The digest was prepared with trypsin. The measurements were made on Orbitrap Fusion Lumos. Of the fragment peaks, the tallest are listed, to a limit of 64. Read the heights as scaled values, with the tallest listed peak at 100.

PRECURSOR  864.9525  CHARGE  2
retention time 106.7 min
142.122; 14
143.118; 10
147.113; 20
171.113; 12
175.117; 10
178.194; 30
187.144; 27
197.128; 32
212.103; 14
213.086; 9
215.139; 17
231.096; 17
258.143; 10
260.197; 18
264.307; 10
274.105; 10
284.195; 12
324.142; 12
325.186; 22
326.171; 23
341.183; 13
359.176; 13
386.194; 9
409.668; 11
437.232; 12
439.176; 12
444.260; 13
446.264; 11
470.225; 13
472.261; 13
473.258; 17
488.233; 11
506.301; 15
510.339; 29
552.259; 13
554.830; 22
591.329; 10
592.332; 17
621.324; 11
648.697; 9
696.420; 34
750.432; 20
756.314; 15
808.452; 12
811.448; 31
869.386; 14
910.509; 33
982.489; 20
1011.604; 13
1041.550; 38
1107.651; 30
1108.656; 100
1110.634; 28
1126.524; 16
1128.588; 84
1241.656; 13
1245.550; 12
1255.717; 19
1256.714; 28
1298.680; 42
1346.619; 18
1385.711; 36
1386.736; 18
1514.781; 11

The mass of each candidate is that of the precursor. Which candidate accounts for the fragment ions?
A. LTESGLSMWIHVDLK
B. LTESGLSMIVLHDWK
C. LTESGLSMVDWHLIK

Final answer: C, LTESGLSMVDWHLIK.

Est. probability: 0.99
Peak labels:
y1	147.113
a2	187.144
b2-18	197.128
b2	215.139
internal SGL	258.143
y2	260.197
internal ESG	274.105
b3-18	326.171
internal WHL	437.232
b5-18	470.225
b5	488.233
y4	510.339
internal DWHL	552.259
y5	696.420
y6	811.448
y7	910.509
y8	1041.550
y9	1128.588
y10	1241.656
y11	1298.680
y12	1385.711
y13	1514.781